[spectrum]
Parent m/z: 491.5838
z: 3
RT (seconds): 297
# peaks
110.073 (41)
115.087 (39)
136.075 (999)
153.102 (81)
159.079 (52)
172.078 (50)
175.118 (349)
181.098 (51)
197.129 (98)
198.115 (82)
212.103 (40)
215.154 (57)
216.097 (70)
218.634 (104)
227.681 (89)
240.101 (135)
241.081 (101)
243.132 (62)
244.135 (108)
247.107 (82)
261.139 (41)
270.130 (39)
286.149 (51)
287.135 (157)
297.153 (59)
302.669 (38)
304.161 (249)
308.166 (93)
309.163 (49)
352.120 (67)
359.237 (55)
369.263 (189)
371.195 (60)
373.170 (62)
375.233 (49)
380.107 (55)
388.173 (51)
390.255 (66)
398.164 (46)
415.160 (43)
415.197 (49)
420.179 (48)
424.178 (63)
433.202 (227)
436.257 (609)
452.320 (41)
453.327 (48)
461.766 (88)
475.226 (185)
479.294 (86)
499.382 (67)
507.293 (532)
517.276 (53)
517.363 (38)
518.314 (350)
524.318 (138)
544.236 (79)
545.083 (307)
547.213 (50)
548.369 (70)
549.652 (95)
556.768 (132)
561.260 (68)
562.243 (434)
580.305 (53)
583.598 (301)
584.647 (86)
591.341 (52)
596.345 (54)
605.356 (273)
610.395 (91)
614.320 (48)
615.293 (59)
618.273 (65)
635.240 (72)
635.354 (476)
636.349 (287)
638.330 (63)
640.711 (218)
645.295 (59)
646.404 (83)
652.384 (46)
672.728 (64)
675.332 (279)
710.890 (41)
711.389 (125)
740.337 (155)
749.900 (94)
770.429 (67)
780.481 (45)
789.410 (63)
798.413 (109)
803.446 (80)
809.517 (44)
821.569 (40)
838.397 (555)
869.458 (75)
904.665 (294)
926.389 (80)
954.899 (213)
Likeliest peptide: (tmtpro)-MAQYLEEER, 0.99
Modifications: a TMTpro tag on the N-terminus
Chemical formula: C57[13C]7H102N14[15N]2O21S
Precursor mass error: -0.4 ppm
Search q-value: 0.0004
Protein: Coiled-coil domain-containing protein 6 (CCDC6, Q16204)
Protein's organism: Homo sapiens
Neutral mass: 1471.730 Da
Peak identities:
* 136.075 = imm(Y)
* 175.118 = y1
* 243.132 = int LE
* 286.149 = y2-H2O
* 287.135 = y2-NH3
* 304.161 = y2
* 415.197 = y3-H2O
* 433.202 = y3
* 436.257 = b1
* 475.226 = y7-NH3++
* 479.294 = a2
* 507.293 = b2
* 544.236 = y4-H2O
* 562.243 = y4
* 635.354 = b3
* 675.332 = y5
* 798.413 = b4
* 838.397 = y6

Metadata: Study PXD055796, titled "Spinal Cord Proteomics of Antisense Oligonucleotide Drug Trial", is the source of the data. Sample: Homo sapiens. Sample conditions: run type: fraction series; material: spinal cord tissue; extract: high-pH reversed-phase peptide fraction; fraction: 49. enzyme=trypsin. The peptide ions were fragmented by HCD; the mass spectrometer was Orbitrap Astral.